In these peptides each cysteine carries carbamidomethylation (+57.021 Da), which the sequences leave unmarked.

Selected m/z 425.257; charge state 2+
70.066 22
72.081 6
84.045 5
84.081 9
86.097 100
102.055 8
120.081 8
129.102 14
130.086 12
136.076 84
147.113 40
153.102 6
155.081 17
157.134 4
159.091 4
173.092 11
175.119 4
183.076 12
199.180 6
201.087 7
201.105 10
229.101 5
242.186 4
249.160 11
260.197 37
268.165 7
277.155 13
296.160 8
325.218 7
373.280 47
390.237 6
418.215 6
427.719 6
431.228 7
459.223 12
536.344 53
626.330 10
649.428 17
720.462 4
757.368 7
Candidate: EALYLLK
Confidence in the match: 0.99
Mods: none
Molecular formula: C41H68N8O11
Calculated mass: 848.5008 Da
Cleavages seen: 6 of 6
Protein: Guanidine hydrolase (gdmH, P73270)
Species: Synechocystis sp.
Measured neutral mass: 848.499 Da
Fragment matches: 147.11 is y1 +K, 260.20 is y2 +L, 373.28 is y3 +L, 536.34 is y4 +Y, 649.43 is y5 +L, 325.22 is y5(2+), 720.46 is y6 +A, 201.09 is b2 +EA, 129.10 is y1-18, 130.09 is y1-17, 242.19 is y2-18, 183.08 is b2-18, 296.16 is b3-18, 459.22 is b4-18, 102.06 is a1, 173.09 is a2, 249.16 is int. LY-28, 277.16 is int. LY, 390.24 is int. LYL, 84.05 is immonium E-18, 84.08 is immonium K-17, 86.10 is immonium L/I, 136.08 is immonium Y

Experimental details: The origin of the sample is Synechocystis sp. PCC 6803 substr. GT-S. The study aims to model the structure of the cyanobacterial phycobilisome core and its coupling to the photosystems. Isolated phycobilisome core preparations were cross-linked with an isotope-coded cross-linker, and the cross-links were identified by mass spectrometry. The cross-link restraints were combined with homology modeling. Sample details: treatment: BS3 chemical cross-linking. The protease used was trypsin. Recorded on Q Exactive HF.